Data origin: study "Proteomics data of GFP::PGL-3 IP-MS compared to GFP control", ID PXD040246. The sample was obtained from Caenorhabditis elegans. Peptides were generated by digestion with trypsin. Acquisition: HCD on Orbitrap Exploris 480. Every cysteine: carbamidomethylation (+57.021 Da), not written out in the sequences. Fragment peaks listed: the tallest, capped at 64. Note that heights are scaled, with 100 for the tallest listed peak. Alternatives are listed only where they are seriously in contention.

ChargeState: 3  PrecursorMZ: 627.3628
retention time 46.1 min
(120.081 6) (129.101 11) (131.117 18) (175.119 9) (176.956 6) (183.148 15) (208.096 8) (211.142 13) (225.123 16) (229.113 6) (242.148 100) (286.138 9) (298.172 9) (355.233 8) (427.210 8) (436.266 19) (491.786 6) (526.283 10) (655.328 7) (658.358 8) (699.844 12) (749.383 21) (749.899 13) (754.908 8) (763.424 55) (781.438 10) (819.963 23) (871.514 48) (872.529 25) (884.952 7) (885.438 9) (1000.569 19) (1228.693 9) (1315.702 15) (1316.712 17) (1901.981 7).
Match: IQIPLSEVEPASEIVKK (very likely)
Modifications: none | Precursor error: -0.0 ppm | Explained intensity: 72% | Bond coverage: 7 of 16 | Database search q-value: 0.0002 | Taxon: Caenorhabditis elegans | Measured neutral mass: 1879.067 Da
Peak assignments:
  871.514 y8
  436.266 y8^2
  1000.569 y9
  1228.693 y11
  1315.702 y12
  658.358 y12^2
  763.424 y14^2
  819.963 y15^2
  242.148 b2
  355.233 b3
  781.438 b7
  129.101 y1-H2O
  491.786 y9-H2O^2
  754.908 y14-NH3^2
  225.123 b2-NH3
  183.148 int IP-CO
  211.142 int IP
  298.172 int PLS
  526.283 int PLSEV
  655.328 int PLSEVE
  1316.712 y12 13C